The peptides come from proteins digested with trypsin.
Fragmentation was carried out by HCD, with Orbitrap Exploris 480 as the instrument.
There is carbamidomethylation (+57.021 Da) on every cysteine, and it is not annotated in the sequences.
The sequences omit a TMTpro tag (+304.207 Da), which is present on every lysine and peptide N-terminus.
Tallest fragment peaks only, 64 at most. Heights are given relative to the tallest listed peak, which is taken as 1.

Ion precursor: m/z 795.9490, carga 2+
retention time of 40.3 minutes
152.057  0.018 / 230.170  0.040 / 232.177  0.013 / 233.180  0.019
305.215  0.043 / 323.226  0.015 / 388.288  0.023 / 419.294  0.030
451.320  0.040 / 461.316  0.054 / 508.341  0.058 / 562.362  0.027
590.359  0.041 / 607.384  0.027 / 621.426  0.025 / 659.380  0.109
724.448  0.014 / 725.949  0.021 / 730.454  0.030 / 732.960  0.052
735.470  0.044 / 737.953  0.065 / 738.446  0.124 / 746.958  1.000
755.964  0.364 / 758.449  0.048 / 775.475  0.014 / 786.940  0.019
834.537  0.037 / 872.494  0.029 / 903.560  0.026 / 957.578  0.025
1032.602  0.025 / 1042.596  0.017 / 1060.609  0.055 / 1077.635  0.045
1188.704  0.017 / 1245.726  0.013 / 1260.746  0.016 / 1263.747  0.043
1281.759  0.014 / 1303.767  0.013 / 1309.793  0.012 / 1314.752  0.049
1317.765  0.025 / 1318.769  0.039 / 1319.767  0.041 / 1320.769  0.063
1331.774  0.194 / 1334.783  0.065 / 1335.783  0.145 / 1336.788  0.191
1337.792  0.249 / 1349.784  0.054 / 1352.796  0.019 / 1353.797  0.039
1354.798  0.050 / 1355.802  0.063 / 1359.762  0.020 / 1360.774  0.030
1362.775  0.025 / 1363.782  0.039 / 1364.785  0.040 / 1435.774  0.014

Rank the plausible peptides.
RES(ph)VNLGK
How sure: almost certain, 99%

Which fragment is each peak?
m/z 451.32: y(1)
m/z 508.34: y(2)
m/z 621.43: y(3)
m/z 735.47: y(4)
m/z 834.54: y(5)
m/z 461.32: b(1)
m/z 590.36: b(2)
m/z 903.56: y(6)-H3PO4
m/z 1032.60: y(7)-H3PO4
m/z 659.38: b(3)-H3PO4
m/z 758.45: b(4)-H3PO4
m/z 872.49: b(5)-H3PO4
m/z 1042.60: b(7)-H3PO4
m/z 562.36: a(2)
m/z 746.96: p-H3PO4^2+
m/z 786.94: p-H2O^2+
m/z 305.22: intact tag

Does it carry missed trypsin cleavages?
Missed cleavage count: 1; located after R1.

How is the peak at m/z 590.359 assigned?
m/z: 590.359 | Ion: b(2) | Description: the first 2 residues (RE), charge 1+

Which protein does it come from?
Proliferation marker protein Ki-67 (MKI67, P46013), residues 372 to 379.

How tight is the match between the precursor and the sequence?
Calculated m/z 795.9467 implies an error of +2.9 ppm.